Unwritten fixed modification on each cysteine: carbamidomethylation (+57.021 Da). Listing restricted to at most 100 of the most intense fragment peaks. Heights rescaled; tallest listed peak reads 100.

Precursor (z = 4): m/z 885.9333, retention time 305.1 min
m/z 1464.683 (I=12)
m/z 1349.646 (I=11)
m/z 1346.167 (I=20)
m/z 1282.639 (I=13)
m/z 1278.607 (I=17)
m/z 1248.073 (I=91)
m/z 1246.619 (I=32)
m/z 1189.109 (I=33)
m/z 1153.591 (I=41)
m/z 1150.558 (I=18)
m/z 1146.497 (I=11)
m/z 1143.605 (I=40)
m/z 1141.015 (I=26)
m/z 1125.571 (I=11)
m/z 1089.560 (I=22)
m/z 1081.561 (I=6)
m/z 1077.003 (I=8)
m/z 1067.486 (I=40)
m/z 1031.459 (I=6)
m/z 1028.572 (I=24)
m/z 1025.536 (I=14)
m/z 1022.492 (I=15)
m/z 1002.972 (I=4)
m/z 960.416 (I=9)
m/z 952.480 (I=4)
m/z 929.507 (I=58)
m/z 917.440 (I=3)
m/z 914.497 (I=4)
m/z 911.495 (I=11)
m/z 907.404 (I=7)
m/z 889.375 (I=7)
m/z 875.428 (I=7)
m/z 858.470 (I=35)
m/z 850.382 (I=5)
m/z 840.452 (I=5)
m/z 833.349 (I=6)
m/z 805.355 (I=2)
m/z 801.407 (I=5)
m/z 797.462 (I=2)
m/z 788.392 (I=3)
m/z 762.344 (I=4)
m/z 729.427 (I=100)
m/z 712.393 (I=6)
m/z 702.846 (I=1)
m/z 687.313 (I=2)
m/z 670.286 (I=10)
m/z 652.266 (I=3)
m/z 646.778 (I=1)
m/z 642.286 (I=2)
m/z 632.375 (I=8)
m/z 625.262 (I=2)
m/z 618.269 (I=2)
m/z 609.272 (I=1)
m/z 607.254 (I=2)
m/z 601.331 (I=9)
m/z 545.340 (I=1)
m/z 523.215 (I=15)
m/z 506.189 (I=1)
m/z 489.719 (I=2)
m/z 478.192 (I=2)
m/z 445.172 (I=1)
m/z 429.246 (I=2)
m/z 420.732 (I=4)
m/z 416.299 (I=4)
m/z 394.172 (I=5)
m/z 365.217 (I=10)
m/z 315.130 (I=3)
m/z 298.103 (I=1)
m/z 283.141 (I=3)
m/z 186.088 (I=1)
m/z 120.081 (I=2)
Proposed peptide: QPGQEFYGAADAGAQFLRDEFVDVAEPSELRK [secure, 99%]
Mods: none | Molecular formula: C157H234N42O52 | Organism: Toxoplasma gondii | Residues the ladder does not order: Q1-G3, Q4-F6, G13-A14, F16-V22, L30-K32
Peak annotations: 729.427 y6; 1248.073 b23-H2O++; 929.507 y8; 1153.591 y20++; 1143.605 y10; 1067.486 b20-H2O++; 858.470 y7; 1189.109 y21++; 1246.619 y22++; 1141.015 b21-H2O++; 1028.572 y9; 1089.560 y18++; 1346.167 y25++; 523.215 b5-NH3; 1025.536 y17++; 911.495 y8-H2O; 1146.497 b11-H2O; 1125.571 y10-H2O; 365.217 y6++; 670.286 b6-NH3; 960.416 b9-H2O; 632.375 y5; 889.375 b8-H2O; 907.404 b8; 833.349 b7-NH3; 712.393 y6-NH3; 1031.459 b10-H2O; 394.172 b4-NH3; 850.382 b7; 840.452 y7-H2O; 420.732 y7-H2O++; 416.299 y3; 1002.972 b19-H2O++; 315.130 internal-GQE; 283.141 b3; 120.081 immonium F; 687.313 b6; 545.340 y4; 186.088 internal-GQ

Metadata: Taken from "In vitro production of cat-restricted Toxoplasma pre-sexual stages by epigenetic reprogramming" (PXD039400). The study's record names Homo sapiens and Toxoplasma gondii RH. Conditions of this sample: strain: RH AP2XII-1 mAID / AP2XI-2 mAID; material: infected human foreskin fibroblast cells; genotype: AP2XII-1 and AP2XI-2 conditional double knockdown (auxin-inducible degron); treatment: indole-3-acetic acid (AP2 depletion); time: 48 h; medium: DMEM with 10% fetal bovine serum. The digestion used trypsin. Data were collected on Q Exactive HF.